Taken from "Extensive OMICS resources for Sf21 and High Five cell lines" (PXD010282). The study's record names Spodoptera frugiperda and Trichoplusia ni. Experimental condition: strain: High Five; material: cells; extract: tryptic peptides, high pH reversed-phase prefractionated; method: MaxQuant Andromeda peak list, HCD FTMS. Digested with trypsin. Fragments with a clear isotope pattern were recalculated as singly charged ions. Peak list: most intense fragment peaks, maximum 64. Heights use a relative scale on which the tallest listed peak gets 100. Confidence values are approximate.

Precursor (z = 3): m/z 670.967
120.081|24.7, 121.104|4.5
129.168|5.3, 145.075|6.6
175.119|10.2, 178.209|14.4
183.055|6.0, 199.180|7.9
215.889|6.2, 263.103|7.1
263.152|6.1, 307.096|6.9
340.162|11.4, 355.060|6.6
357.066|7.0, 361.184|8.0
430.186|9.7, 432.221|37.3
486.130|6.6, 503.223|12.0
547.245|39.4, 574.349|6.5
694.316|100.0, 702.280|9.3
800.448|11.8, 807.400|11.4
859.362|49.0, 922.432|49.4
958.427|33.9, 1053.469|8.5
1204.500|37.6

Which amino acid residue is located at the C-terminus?
Arginine (R)

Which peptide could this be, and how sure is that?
{"TTHYPSGDVMDIFDAADR": 0.99}

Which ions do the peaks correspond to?
120.08 (immonium F); 175.12 (y(1)); 263.10 (internal-FD); 340.16 (b(3)); 361.18 (y(3)); 430.19 (b(8)++); 432.22 (y(4)); 503.22 (b(4)); 547.25 (y(5)); 694.32 (y(6)); 807.40 (y(7)); 859.36 (b(8)); 922.43 (y(8)); 958.43 (b(9)); 1053.47 (y(9)); 1204.50 (b(11))

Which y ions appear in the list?
y1, y3, y4, y5, y6, y7, y8 and y9.